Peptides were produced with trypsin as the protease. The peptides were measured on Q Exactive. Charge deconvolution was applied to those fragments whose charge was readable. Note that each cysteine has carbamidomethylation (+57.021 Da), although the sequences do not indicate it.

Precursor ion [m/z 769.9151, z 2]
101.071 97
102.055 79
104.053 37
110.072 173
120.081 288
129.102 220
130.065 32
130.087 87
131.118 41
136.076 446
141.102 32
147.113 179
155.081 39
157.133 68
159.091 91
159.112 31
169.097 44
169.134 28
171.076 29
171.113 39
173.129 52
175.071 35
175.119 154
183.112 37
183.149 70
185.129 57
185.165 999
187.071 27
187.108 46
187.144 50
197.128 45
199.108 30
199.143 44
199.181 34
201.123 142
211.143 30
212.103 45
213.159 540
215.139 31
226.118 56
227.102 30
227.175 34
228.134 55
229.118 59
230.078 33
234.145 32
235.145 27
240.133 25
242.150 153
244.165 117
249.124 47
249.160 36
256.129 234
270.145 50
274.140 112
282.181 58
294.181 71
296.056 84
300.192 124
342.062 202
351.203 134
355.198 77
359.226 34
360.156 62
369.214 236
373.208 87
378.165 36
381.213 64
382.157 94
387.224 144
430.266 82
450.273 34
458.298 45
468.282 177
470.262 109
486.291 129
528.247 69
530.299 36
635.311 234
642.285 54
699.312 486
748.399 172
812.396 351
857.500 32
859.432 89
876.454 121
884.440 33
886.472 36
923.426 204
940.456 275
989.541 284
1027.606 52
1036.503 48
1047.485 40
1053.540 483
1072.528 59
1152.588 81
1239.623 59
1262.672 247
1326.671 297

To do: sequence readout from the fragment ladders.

Precursor neutral mass is 1537.816 Da (m/z 769.9151, charge state 2+).

From the C-terminus, the y series, with water plus one proton (19.018) as its origin:
y1 147.113: +128.095 = K
y2 294.181: +147.068 = F
y3 381.213: +87.032 = S
y4 528.247: +147.034 = M(+15.99)
y5 642.285: +114.038 = N
y6 699.312: +57.027 = G
y7 812.396: +113.084 = L/I
y8 940.456: +128.060 = Q
y9 1053.540: +113.084 = L/I
y(n) 1326.671: +273.131 = possibly C(+57.02) + L/I, or S + W (order not shown)
Taking the last y ion from MH+ leaves 212.15 = possibly L/I + V (order not shown)

From a start of one proton (1.007), the b ions read from the N-terminal end:
b2 213.159: +212.152 = possibly L/I + V (order not shown)
b3 300.192: +87.033 = S
b4 387.224: +87.032 = S
b5 486.291: +99.067 = V

That gives [212.152]SSVLQLGNM[Oxidation]SFK; these steps do not settle the rest. Each L may be isoleucine.

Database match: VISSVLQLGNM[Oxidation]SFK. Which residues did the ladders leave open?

VI weighs 212.152, for the gap of 212.152.
Peptide mass: 1537.817 Da (calculated).

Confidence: 0.99
Peaks accounted for:
  101.071 imm(Q)
  104.053 imm(M)
  120.081 imm(F)
  129.102 y1-H2O
  130.087 y1-NH3
  147.113 y1
  159.112 internal SV-CO
  169.097 internal SV-H2O
  171.113 internal LG
  173.129 internal IS-CO
  175.071 internal SS
  183.112 internal IS-H2O
  185.165 a2
  187.108 internal SV
  201.123 internal IS
  213.159 b2
  242.150 internal LQ
  256.129 internal SSV-H2O
  274.140 internal SSV
  282.181 b3-H2O
  294.181 y2
  300.192 b3
  359.226 a4
  369.214 b4-H2O
  381.213 y3
  387.224 b4
  458.298 a5
  468.282 b5-H2O
  486.291 b5
  528.247 y4
  635.311 y6-CH4SO
  642.285 y5
  699.312 y6
  748.399 y7-CH4SO
  812.396 y7
  876.454 y8-CH4SO
  923.426 y8-NH3
  940.456 y8
  989.541 y9-CH4SO
  1036.503 y9-NH3
  1053.540 y9
  1262.672 y12-CH4SO
  1326.671 y12